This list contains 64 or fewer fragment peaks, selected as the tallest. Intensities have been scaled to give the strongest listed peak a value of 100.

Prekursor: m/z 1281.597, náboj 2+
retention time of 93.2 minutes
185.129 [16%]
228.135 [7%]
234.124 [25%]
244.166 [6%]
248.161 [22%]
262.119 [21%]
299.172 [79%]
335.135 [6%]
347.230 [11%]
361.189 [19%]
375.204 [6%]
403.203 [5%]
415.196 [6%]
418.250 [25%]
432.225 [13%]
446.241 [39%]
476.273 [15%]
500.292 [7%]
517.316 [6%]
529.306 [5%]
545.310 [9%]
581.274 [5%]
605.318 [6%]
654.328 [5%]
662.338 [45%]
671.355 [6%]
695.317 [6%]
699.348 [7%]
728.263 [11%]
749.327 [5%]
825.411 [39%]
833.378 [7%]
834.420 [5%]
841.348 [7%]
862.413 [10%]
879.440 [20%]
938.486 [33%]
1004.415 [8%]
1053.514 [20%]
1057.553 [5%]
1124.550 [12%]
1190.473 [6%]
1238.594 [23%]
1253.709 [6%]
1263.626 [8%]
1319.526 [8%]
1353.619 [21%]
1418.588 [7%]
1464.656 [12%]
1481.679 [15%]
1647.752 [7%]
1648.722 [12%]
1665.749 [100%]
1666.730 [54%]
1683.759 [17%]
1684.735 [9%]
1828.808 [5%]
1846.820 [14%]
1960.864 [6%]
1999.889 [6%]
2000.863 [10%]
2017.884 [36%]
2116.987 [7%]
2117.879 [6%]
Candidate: AINFVGNYW(+15.99)QDNADLYGEEVTK - leaning
Peak annotations: [(185.129, "b(2)+"), (228.135, "internal IN"), (234.124, "internal NF-CO"), (248.161, "y(2)+"), (262.119, "internal NF"), (299.172, "b(3)+"), (335.135, "internal GNY"), (347.230, "y(3)+"), (361.189, "internal NFV"), (375.204, "internal INF"), (446.241, "b(4)+"), (476.273, "y(4)+"), (517.316, "a(5)+"), (545.310, "b(5)+"), (605.318, "y(5)+"), (662.338, "y(6)+"), (699.348, "b(7)-NH3+"), (833.378, "y(14)-H2O++"), (862.413, "b(8)-NH3+"), (879.440, "b(8)+"), (938.486, "y(8)+"), (1053.514, "y(9)+"), (1124.550, "y(10)+"), (1238.594, "y(11)+"), (1353.619, "y(12)+"), (1464.656, "y(13)-NH3+"), (1481.679, "y(13)+"), (1665.749, "y(14)-H2O+"), (1666.730, "y(14)-NH3+"), (1683.759, "y(14)+"), (1828.808, "y(15)-H2O+"), (1846.820, "y(15)+"), (1960.864, "y(16)+"), (1999.889, "y(17)-H2O+"), (2000.863, "y(17)-NH3+"), (2017.884, "y(17)+")]

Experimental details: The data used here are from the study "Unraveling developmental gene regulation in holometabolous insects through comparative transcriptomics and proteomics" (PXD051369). The sample under study is from Bombyx mori. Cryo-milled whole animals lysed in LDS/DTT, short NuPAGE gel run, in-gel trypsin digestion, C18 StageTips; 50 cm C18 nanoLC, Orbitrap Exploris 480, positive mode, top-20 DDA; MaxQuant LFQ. Conditions of this sample: material: whole animal; time: pupa, day 3 post-pupation; stage: pupa. The digestion used trypsin. Acquired on Orbitrap Exploris 480 with HCD.